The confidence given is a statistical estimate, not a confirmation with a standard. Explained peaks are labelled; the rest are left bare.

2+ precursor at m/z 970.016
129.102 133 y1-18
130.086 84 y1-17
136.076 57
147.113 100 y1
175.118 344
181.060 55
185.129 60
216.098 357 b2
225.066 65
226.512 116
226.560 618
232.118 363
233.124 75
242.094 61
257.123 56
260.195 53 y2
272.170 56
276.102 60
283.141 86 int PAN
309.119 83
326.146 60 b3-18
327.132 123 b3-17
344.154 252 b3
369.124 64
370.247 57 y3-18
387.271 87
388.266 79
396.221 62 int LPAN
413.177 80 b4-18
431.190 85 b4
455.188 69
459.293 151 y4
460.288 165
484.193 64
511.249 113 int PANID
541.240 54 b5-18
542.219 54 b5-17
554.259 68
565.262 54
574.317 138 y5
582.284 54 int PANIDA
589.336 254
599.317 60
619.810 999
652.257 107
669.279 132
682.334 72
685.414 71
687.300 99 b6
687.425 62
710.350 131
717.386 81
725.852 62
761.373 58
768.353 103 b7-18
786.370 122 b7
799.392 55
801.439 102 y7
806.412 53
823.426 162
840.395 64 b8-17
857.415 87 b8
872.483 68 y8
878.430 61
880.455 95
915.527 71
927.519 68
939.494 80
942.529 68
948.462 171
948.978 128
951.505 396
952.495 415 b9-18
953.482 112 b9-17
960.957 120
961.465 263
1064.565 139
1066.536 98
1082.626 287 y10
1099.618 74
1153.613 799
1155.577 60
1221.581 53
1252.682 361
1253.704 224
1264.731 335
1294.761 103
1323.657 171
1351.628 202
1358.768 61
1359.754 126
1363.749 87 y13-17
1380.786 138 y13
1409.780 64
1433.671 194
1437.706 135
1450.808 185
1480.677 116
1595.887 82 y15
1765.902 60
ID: SQQSQQVALPANIDAQLK
Posterior probability: 99%
Molecular formula: C82H139N25O29 | Theoretical neutral mass: 1938.0171 Da | Matched intensity: 28% | Backbone bonds with an ion: 13 of 17 | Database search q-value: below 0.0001 | Taxon: Fervidobacterium pennivorans | Observed mass: 1938.017 Da | Order not shown by the fragments: S1-Q2, L9-P10, N12-I13, A15-Q16

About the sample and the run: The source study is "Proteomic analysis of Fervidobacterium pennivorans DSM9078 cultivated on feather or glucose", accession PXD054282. The biological source of the sample is Fervidobacterium pennivorans DSM 9078. Experimental condition: strain: DSM 9078; genome: CP003260. Digestion: trypsin. Acquisition was done on Orbitrap Exploris 480.